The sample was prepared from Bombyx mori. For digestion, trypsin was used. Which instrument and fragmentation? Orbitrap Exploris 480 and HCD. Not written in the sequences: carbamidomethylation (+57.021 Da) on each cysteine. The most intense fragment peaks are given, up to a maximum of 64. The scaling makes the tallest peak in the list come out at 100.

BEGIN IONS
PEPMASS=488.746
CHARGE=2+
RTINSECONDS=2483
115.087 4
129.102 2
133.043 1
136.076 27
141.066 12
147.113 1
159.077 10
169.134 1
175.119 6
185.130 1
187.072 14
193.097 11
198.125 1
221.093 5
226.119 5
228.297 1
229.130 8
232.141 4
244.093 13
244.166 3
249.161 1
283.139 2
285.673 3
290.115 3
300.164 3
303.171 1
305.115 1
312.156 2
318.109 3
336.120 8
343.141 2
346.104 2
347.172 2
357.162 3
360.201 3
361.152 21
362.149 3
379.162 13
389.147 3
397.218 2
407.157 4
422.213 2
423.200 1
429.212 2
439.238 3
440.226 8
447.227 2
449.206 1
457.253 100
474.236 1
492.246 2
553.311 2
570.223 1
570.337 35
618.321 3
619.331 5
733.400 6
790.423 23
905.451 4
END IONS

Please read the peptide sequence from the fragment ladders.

Precursor: m/z 488.746; charge: 2+; neutral mass: 975.477 Da.

y series (read from the C-terminus; start 19.018, water plus a proton):
y1 175.119: +156.101 = R
y2 232.141: +57.022 = G
y3 360.201: +128.060 = Q
y4 457.253: +97.052 = P
y5 570.337: +113.084 = L/I
y6 733.400: +163.063 = Y
y7 790.423: +57.023 = G
y8 905.451: +115.028 = D
Difference between MH+ and the last y ion: 71.03 = A

b series, reading in from the N-terminus, initial value a proton (1.007):
b? 187.072: +186.065 = a gap (could be W, or A + D, or E + G, in either order)
b? 244.093: +57.021 = G
b? 407.157: +163.064 = Y

Matched to ADGYLPQGR, 975.477 Da calc. The masses do not tell L from I, so that choice is not read from the ladders.

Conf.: 0.99
Fragment ions:
imm Y: 136.076
a2: 159.077
y1: 175.119
b2: 187.072
int(GY-CO): 193.097
int(PQ-CO): 198.125
int(GY): 221.093
int(PQ): 226.119
y4^2: 229.130
y2: 232.141
b3: 244.093
int(PQG): 283.139
y5^2: 285.673
int(DGY): 336.120
y3: 360.201
a4: 379.162
b4-H2O: 389.147
b4: 407.157
y4-NH3: 440.226
int(DGYL): 449.206
y4: 457.253
y5-NH3: 553.311
y5: 570.337
y6: 733.400
y7: 790.423
y8: 905.451